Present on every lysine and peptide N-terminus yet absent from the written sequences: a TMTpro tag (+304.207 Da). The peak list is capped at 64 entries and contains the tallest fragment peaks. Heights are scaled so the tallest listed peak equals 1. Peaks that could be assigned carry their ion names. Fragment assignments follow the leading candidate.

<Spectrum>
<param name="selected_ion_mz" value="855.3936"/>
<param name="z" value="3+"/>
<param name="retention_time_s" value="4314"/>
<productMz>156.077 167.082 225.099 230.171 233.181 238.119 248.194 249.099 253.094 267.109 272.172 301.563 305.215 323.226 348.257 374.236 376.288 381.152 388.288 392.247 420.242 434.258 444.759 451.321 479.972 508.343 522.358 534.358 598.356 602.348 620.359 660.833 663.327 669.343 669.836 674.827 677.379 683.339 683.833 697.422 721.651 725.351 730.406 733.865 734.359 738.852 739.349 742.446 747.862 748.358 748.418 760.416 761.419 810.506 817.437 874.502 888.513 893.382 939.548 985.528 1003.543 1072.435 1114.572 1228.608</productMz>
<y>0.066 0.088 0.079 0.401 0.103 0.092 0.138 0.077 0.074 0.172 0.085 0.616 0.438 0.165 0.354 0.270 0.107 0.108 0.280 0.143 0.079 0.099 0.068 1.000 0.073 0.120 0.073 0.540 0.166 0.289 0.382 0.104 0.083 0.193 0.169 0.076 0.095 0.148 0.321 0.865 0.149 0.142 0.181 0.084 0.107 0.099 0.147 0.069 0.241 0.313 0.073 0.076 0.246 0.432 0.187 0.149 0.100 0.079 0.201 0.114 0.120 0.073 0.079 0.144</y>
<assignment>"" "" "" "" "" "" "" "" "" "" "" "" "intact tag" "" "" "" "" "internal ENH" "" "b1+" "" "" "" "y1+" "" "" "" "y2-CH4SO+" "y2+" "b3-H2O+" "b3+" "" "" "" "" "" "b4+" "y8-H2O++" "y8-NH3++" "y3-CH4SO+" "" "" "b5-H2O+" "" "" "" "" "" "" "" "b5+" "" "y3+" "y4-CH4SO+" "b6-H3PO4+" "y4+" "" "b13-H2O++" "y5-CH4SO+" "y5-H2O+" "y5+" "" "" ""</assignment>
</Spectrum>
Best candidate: SLDGAS(ph)VS(ph)ENHEIYM(ox)K 99%
Modified residues: phosphorylation on S6, phosphorylation on S8 and oxidation on M15
Elemental formula: C91[13C]14H170N22[15N]4O41P2S
Precursor error: +1.0 ppm
Share of listed intensity explained: 51%
Observed mass: 2563.159 Da
Order taken from the database: L2-D3, S6-H11

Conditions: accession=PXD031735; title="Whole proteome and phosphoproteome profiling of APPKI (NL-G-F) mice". Biological source: Mus musculus. Sample details: material: brain. The proteins were cleaved with trypsin. How were the spectra acquired? On Q Exactive HF, using HCD.